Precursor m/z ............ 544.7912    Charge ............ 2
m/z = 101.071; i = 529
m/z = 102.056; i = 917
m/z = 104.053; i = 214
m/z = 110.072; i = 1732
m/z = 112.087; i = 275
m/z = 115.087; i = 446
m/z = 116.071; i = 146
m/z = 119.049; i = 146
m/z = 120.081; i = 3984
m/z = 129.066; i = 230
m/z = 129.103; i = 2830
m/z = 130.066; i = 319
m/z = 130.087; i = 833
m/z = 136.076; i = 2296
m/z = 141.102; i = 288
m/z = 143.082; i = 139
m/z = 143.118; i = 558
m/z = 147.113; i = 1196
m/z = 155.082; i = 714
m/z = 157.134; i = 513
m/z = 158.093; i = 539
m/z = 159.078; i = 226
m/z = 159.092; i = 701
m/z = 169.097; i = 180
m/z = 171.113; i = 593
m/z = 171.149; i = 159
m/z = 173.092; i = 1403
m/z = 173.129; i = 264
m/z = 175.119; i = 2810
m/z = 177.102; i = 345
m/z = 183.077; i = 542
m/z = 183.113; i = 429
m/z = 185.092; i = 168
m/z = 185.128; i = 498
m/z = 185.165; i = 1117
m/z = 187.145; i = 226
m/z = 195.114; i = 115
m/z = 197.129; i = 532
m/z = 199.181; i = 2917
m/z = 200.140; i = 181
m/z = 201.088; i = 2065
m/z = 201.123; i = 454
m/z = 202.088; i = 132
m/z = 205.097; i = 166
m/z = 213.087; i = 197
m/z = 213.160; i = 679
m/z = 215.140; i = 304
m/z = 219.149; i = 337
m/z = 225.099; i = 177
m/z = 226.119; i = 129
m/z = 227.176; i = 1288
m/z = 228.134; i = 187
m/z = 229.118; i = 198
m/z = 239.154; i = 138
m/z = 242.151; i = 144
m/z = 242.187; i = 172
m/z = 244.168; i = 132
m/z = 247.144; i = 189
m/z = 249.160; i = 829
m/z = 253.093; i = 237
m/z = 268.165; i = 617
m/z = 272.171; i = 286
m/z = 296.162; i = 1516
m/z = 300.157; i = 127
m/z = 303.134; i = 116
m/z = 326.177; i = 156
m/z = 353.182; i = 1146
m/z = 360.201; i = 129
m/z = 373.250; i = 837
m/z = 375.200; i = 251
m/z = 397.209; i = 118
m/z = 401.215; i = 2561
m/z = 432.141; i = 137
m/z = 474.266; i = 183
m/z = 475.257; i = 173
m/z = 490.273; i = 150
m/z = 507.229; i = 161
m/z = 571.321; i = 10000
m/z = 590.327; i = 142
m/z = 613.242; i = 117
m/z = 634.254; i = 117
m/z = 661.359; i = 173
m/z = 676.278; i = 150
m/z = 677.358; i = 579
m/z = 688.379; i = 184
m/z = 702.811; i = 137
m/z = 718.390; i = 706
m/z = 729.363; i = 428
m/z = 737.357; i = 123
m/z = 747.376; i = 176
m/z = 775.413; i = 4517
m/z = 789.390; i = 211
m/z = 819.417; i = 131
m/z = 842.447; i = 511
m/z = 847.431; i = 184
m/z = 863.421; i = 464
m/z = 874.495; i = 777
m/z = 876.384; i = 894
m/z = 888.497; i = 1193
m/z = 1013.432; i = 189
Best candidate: EALGFPVAER [0.99]
Modifications: none | Calculated monoisotopic mass: 1087.5662 Da | From protein: Non-canonical E2 ubiquitin-conjugating enzyme C-terminal domain-containing protein (Tb09.211.2100, Q38DU7) | Position in protein: 151-160 | Taxon: Trypanosoma brucei | Precursor neutral mass: 1087.568 Da | Residues the ladder does not order: E1-A2, A8-E9
Peak labels: 102.056 [a1], 112.087 [imm(R-NH3)], 120.081 [imm(F)], 143.118 [internal LG-CO], 157.134 [internal AL-CO], 158.093 [y1-NH3], 171.113 [internal LG], 173.092 [a2], 175.119 [y1], 177.102 [internal GF-CO], 183.077 [b2-H2O], 185.128 [internal AL], 197.129 [internal PV], 201.088 [b2], 202.088 [b2 isotope], 205.097 [internal GF], 242.151 [internal ALG], 268.165 [internal PVA], 296.162 [b3-H2O], 300.157 [internal VAE], 353.182 [b4-H2O], 375.200 [y3], 397.209 [internal PVAE], 474.266 [y4], 571.321 [y5], 718.390 [y6], 775.413 [y7], 888.497 [y8]

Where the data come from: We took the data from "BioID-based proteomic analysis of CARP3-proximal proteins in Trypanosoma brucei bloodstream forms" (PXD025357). Organism of origin: Trypanosoma brucei. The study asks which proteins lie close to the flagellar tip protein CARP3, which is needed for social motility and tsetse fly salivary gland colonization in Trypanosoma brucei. Peptides were produced with trypsin as the protease. The measurements were made on Q Exactive. These are deconvoluted peaks, so an ion of higher charge, the precursor included, can appear at its 1+ m/z.